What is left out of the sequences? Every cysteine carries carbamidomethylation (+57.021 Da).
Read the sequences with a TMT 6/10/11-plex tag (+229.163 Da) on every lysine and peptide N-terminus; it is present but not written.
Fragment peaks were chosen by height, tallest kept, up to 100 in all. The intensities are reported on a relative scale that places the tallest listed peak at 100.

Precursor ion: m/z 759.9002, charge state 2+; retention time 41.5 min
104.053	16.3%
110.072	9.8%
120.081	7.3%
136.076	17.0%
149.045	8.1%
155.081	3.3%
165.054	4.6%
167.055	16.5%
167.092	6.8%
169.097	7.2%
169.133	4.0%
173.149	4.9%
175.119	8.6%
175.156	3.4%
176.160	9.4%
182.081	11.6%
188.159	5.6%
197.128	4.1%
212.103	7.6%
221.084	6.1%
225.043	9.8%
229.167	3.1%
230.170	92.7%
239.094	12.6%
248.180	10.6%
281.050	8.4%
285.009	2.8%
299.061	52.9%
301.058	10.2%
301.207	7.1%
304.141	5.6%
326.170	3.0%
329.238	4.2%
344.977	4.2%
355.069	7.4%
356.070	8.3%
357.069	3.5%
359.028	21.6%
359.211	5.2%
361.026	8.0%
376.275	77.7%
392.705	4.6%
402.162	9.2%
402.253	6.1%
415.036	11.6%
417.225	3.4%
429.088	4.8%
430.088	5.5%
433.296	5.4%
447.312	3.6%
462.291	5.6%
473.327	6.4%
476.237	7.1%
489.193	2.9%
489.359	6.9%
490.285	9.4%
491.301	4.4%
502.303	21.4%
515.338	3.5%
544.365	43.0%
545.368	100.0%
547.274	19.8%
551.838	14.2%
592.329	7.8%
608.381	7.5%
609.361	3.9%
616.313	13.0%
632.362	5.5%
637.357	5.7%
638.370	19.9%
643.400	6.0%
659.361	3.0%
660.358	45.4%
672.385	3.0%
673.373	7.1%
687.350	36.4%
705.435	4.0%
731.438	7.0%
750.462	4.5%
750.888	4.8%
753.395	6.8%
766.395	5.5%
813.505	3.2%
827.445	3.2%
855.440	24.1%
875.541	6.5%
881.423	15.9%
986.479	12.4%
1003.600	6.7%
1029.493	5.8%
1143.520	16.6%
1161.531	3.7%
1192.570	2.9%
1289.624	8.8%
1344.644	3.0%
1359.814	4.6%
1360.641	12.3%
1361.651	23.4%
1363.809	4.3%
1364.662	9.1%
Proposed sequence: PYFEDFDK
P(correct): 99%
Mods: only the fixed ones; Theoretical neutral mass: 1517.7808 Da; Precursor error: +3.3 ppm; Bond coverage: 7 of 7; Residues the ladder does not order: none
Interpreted peaks: 230.170: tag ion, 376.275: y1, 638.370: y3, 136.076: immonium Y, 1143.520: b7, 881.423: b5, 490.285: b2, 120.081: immonium F, 753.395: y4, 637.357: b3, 462.291: a2, 766.395: b4, 750.888: p-H2O(2+), 491.301: y2, 609.361: a3, 1192.570: y7

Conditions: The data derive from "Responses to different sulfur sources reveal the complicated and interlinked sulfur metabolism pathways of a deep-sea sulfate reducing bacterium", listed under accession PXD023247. Species sampled: Oceanidesulfovibrio marinus. Experimental condition: run type: fraction series; strain: CS1; material: cells. Peptides were produced with trypsin as the protease. Measured on Q Exactive Plus (HCD).